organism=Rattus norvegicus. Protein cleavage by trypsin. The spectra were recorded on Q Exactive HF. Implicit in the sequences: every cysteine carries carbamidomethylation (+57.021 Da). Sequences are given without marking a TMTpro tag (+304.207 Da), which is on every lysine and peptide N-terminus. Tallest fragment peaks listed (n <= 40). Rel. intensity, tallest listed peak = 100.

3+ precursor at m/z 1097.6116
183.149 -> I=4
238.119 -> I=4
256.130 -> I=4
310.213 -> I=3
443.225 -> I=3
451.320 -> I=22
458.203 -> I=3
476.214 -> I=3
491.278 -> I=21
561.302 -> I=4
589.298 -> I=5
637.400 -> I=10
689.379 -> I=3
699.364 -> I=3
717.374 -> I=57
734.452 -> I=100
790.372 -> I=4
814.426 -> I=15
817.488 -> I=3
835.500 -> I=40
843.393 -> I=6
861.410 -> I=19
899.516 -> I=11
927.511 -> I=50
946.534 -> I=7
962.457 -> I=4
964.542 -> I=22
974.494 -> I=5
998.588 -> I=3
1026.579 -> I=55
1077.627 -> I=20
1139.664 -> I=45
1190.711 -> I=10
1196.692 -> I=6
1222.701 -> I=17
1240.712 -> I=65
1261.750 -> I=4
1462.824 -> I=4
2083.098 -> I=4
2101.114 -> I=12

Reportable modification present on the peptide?
No reportable modification.

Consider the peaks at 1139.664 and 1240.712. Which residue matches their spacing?
The gap is 101.048, which matches threonine (T), residue mass 101.048.

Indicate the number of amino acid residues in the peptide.
25 residues long.

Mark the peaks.
734.45 [y3]; 1240.71 [b9]; 717.37 [b4]; 1026.58 [b7]; 927.51 [b6]; 1139.66 [b8]; 835.50 [y4]; 964.54 [y5]; 451.32 [y1]; 491.28 [b2]; 1077.63 [y6]; 1222.70 [b9-H2O]; 814.43 [b5]; 2101.11 [b18]; 899.52 [a6]; 1190.71 [y7]; 637.40 [y2]; 946.53 [y5-H2O]; 589.30 [internal PGTYGL]; 2083.10 [b18-H2O]; 238.12 [internal TPG-H2O]; 1261.75 [y8]; 256.13 [internal TPG]; 1462.82 [y10]; 998.59 [a7]; 476.21 [internal PGTYG]; 310.21 [internal PIV]; 699.36 [b4-H2O]; 689.38 [a4]; 817.49 [y4-H2O]

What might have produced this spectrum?
* GEPEPIVLTPGTYGLSNALLETPWK | 99%

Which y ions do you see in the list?
y1, y2, y3, y4, y5, y6, y7, y8 and y10.

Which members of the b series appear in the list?
b2, b4, b5, b6, b7, b8, b9 and b18.

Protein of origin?
Transport and golgi organization 2 homolog (Tango2, A0A8I6G5G3), residues 141 to 165.

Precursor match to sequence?
Computed m/z 1097.6105, giving +1.0 ppm error.